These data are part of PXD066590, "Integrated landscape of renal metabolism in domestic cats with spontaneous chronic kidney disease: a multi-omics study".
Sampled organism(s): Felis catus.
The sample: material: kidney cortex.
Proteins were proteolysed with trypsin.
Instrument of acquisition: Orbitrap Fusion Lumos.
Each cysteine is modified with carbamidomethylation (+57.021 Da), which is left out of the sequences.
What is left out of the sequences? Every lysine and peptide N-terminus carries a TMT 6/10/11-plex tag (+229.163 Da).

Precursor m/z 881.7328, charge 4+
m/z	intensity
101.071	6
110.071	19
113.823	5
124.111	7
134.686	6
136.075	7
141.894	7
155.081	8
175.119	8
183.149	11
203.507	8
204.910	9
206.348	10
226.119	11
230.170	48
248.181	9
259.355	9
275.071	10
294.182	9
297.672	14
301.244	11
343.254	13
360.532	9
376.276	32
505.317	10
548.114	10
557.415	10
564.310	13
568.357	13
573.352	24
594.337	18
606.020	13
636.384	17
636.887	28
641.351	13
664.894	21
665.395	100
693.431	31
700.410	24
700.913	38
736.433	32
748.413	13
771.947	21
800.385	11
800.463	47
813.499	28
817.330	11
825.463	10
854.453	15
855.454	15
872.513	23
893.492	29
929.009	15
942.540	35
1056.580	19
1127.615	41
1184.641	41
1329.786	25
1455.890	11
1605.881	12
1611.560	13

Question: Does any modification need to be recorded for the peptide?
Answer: Modifications to report: none.

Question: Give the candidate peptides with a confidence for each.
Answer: EIEVLENAGPLTTAAGEGAAAPSPAKDEK - 0.98

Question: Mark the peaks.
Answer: y1 = 376.276; y2 = 505.317; y6(2+) = 573.352; y8 = 1329.786; y8(2+) = 665.395; y9(2+) = 700.913; y10(2+) = 736.433; y11(2+) = 771.947; y12(2+) = 800.463; y14(2+) = 893.492; y15(2+) = 929.009; y19(3+) = 748.413; b4 = 700.410; b5 = 813.499; b6 = 942.540; b7 = 1056.580; b8 = 1127.615; b9 = 1184.641; int. GP = 155.081; int. AGP = 226.119; whole tag = 230.170

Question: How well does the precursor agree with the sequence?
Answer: By calculation the m/z is 881.7329, which means an error of -0.1 ppm.

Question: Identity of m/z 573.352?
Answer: m/z 573.352 is y6(2+): the last 6 residues (PAKDEK), charge 2+.

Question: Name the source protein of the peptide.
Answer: Paralemmin-1 (PALM, A0ABI8A3Z7), residues 133 to 161.